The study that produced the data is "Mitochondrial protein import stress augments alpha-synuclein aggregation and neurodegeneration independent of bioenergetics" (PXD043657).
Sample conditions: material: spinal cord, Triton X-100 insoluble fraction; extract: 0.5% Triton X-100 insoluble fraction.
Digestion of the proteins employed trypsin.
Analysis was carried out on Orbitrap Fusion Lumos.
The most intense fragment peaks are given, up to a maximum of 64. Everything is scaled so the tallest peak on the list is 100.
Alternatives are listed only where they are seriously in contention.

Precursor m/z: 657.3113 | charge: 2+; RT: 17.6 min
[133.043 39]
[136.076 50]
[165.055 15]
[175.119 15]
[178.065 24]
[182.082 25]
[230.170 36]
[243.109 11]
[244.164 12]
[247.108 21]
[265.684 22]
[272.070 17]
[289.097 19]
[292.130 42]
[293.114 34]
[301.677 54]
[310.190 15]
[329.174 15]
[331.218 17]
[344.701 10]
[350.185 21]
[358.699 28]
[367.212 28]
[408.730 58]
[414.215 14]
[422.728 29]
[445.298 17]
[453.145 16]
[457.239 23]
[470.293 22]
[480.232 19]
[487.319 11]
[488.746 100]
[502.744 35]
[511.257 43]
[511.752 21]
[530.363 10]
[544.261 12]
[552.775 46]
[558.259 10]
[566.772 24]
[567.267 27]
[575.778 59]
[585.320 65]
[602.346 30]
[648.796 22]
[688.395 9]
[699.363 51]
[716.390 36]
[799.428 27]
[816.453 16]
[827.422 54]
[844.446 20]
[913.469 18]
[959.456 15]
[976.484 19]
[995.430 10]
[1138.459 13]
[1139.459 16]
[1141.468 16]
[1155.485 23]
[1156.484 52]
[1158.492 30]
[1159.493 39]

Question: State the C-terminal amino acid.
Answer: Tyrosine, symbol Y.

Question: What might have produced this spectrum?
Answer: {"(+229.16)-TRDNQC(+57.02)QY": "firm"}

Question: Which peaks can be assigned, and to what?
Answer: y1 at 182.082; b1 at 331.218; b2 at 487.319; b3 at 602.346; b4 at 716.390; b4²⁺ at 358.699; b5 at 844.446; b5²⁺ at 422.728; b6²⁺ at 502.744; b7²⁺ at 566.772; y2-H2O at 292.130; y2-NH3 at 293.114; y3-NH3 at 453.145; b2-NH3 at 470.293; b3-NH3 at 585.320; b4-NH3 at 699.363; b4-NH3²⁺ at 350.185; b5-NH3 at 827.422; b5-NH3²⁺ at 414.215; b7-NH3²⁺ at 558.259; a4 at 688.395; a5 at 816.453; precursor-NH3²⁺ at 648.796; immonium C(cam) at 133.043; immonium Y at 136.076; tag ion at 230.170

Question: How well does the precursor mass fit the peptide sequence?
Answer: Taking 657.3089 as the calculated m/z, the error equals +3.6 ppm.